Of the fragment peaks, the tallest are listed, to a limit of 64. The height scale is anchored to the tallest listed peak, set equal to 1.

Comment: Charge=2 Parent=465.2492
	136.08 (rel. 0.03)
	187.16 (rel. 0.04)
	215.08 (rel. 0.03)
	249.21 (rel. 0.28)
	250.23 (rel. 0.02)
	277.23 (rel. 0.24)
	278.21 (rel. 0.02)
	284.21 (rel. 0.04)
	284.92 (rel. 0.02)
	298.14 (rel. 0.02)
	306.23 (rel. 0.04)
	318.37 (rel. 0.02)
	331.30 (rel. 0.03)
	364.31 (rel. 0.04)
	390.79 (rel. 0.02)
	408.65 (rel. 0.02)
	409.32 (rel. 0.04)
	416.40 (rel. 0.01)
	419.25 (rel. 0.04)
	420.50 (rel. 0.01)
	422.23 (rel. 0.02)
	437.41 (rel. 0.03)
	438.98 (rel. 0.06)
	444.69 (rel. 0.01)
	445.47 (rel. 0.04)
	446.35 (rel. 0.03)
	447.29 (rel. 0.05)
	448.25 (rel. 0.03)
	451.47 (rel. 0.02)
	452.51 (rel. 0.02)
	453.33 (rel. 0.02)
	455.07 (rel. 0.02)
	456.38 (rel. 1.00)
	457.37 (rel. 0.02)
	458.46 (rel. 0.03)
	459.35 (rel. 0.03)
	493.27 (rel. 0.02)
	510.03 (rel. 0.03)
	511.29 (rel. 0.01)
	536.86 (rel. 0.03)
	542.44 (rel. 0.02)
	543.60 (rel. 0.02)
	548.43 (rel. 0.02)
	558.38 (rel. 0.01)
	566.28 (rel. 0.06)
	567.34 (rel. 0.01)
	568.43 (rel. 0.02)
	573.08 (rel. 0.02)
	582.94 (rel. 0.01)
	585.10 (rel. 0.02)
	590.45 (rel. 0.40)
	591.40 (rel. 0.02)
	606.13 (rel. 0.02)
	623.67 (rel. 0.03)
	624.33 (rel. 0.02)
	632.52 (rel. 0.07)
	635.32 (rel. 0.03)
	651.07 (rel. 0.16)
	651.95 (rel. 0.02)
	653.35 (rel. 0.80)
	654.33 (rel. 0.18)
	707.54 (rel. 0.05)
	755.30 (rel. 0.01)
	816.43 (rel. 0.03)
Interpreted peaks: y2 306.23, y3 419.25, y4 566.28, y5 653.35, y6 816.43, b2 277.23, b3 364.31, b5 624.33, y5-H2O 635.32, b4-H2O 493.27, a2 249.21, precursor-H2O 2+ 456.38, imm(Y) 136.08, y4 M+1 567.34, y5 M+1 654.33
Peptide matches:
1. LYSFLMR [99%]
Modifications: none; Chemical formula: C44H68N10O10S; Monoisotopic mass: 928.4841 Da; Precursor error: -0.2 ppm; Backbone bonds with an ion: 5 of 6

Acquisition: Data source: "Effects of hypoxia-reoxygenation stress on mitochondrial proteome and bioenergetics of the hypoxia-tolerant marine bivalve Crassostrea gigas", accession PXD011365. Material from Magallana gigas was analysed. The sample: material: gill mitochondria; extract: phosphoprotein-enriched mitochondrial proteins. Protein cleavage by trypsin. Fragment tolerance: 0.5 m/z.